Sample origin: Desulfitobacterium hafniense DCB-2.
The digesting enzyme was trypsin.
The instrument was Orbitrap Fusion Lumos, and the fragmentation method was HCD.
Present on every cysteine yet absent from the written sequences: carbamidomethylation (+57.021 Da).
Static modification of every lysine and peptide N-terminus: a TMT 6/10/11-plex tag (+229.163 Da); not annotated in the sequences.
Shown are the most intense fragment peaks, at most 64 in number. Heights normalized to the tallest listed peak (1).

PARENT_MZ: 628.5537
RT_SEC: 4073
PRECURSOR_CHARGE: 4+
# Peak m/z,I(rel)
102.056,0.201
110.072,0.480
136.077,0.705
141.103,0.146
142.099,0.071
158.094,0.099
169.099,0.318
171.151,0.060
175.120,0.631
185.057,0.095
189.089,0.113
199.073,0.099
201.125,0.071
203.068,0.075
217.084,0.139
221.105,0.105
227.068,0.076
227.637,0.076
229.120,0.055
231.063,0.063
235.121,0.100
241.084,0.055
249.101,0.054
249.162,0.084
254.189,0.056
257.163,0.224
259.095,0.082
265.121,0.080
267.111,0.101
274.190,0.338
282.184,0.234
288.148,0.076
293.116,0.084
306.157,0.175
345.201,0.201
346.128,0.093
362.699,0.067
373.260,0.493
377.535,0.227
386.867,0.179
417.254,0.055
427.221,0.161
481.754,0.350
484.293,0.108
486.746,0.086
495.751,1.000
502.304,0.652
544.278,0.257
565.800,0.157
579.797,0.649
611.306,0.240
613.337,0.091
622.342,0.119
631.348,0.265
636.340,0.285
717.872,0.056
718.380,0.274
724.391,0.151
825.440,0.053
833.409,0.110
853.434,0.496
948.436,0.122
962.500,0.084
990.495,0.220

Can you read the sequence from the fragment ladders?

With a charge of 4+, the precursor at m/z 628.5537 amounts to 2510.186 Da as a neutral molecule.

Reading the y ions from the C-terminus, with water plus a proton (19.018) as the start:
y1 175.120: +156.102 = R
y2 274.190: +99.070 = V
y3 373.260: +99.070 = V
y4 502.304: +129.044 = E
y5 631.348: +129.044 = E
y6 718.380: +87.032 = S
y7 833.409: +115.029 = D
y8 948.436: +115.027 = D
MH+ exceeds the last y ion by 1562.76, corresponding to an open gap

Series: b; read from: N-terminus; start: a proton (1.007):
b1 345.201: +344.194 = D with the terminal +229.16
b3 611.306: +266.105 = a gap, perhaps E + H
b4 724.391: +113.085 = L/I
b5 853.434: +129.043 = E
b6 990.495: +137.061 = H

The complement of y 948.436 lies 573.27 from b 990.495: an open gap

From these steps alone: D{266.105}LEH{573.27}DDSEEVVR. L stands for leucine or isoleucine, which have the same mass.

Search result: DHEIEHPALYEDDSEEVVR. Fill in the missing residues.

The gap of 266.105 is HE, calculated 266.102.
The gap of 573.27 is PALYE, calculated 573.280.
Whole peptide: calculated 2510.176 Da, measured 2510.186.

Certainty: 0.99
Assigned peaks: 175.120 y1, 274.190 y2, 373.260 y3, 502.304 y4, 631.348 y5, 718.380 y6, 833.409 y7, 948.436 y8, 345.201 b1, 611.306 b3, 306.157 b3 2+, 724.391 b4, 362.699 b4 2+, 853.434 b5, 427.221 b5 2+, 990.495 b6, 495.751 b6 2+, 544.278 b7 2+, 579.797 b8 2+, 386.867 b8 3+, 636.340 b9 2+, 717.872 b10 2+, 158.094 y1-NH3, 257.163 y2-NH3, 484.293 y4-H2O, 613.337 y5-H2O, 486.746 b6-H2O 2+, 825.440 a5, 962.500 a6, 141.103 int PA-CO, 169.099 int PA, 185.057 int DS-H2O, 189.089 int SE-CO, 199.073 int SE-H2O, 201.125 int EV-CO, 203.068 int DS, 217.084 int SE, 229.120 int EV, 231.063 int DD, 235.121 int HP, 241.084 int EE-H2O, 249.101 int HE-H2O, 259.095 int EE, 265.121 int YE-CO, 267.111 int HE, 282.184 int PAL, 293.116 int YE, 346.128 int SEE, 102.056 Imm-E, 110.072 Imm-H, 136.077 Imm-Y